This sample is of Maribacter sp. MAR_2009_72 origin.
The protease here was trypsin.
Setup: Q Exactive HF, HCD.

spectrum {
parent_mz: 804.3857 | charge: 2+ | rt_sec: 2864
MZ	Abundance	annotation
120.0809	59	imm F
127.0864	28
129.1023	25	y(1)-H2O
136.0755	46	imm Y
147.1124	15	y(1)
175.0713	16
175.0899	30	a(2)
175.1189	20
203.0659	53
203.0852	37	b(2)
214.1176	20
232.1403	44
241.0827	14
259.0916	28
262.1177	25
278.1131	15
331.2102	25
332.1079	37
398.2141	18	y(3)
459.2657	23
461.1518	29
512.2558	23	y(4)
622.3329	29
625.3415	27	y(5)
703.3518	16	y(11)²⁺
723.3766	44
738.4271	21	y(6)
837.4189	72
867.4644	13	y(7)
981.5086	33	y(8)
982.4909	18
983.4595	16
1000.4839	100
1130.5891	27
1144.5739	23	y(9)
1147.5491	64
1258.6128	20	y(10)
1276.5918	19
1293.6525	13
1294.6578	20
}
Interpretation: AMFNYNEIINHNK
Probability: 0.99
Theoretical neutral mass: 1606.7562 Da | Explained intensity: 34% | Observed mass: 1606.757 Da
Apparently also in the isolation window: SDEEFYNTYQVGR, charge 2, m/z 804.35; its peaks: 175.1189 (y(1)), 203.0659 (b(2)), 232.1403 (y(2)), 331.2102 (y(3)), 332.1079 (b(3)), 459.2657 (y(4)), 461.1518 (b(4)), 622.3329 (y(5)), 723.3766 (y(6)), 837.4189 (y(7)), 1000.4839 (y(8)), 1147.5491 (y(9)), 1276.5918 (y(10))